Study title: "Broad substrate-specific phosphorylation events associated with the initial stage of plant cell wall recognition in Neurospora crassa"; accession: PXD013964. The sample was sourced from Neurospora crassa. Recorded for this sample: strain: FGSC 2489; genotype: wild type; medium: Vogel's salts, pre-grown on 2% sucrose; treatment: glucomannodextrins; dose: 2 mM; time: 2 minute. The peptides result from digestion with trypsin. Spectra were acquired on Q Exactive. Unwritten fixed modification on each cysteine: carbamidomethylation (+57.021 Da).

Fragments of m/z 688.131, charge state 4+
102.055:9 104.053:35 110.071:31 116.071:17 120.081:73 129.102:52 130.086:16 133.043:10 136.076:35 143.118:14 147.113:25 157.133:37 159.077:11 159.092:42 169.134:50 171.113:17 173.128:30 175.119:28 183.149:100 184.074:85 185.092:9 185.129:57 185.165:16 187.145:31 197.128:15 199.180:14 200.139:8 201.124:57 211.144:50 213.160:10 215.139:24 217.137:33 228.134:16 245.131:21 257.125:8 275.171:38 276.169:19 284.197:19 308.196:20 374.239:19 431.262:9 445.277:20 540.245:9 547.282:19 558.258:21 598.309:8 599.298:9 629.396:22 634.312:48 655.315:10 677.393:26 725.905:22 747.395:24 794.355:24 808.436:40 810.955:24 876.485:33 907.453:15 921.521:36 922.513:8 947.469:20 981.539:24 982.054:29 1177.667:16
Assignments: [(102.055, "imm E"), (104.053, "imm M"), (110.071, "imm H"), (129.102, "y1-H2O+"), (130.086, "y1-NH3+"), (133.043, "imm C(cam)"), (147.113, "y1+"), (200.139, "y2-H2O+"), (201.124, "y2-NH3+"), (217.137, "a2+"), (228.134, "internal AVG"), (245.131, "b2+"), (275.171, "y3+"), (284.197, "internal LAV"), (308.196, "internal PIP"), (374.239, "y4+"), (445.277, "y5+"), (629.396, "y7+"), (725.905, "y14++"), (810.955, "y16++")]
Suggested sequence: LMETSPIPIM(+15.99)GICLGHQLLALAVGAK
Assignment confidence: tentative, 45%
Competing matches: LM(+15.99)ETSPIPIMGICLGHQLLALAVGAK [tentative, 45%]
From protein: Carbamoyl phosphate synthase arginine-specific small chain (arg-2, P22572)
Species: Neurospora crassa
Neutral mass: 2748.495 Da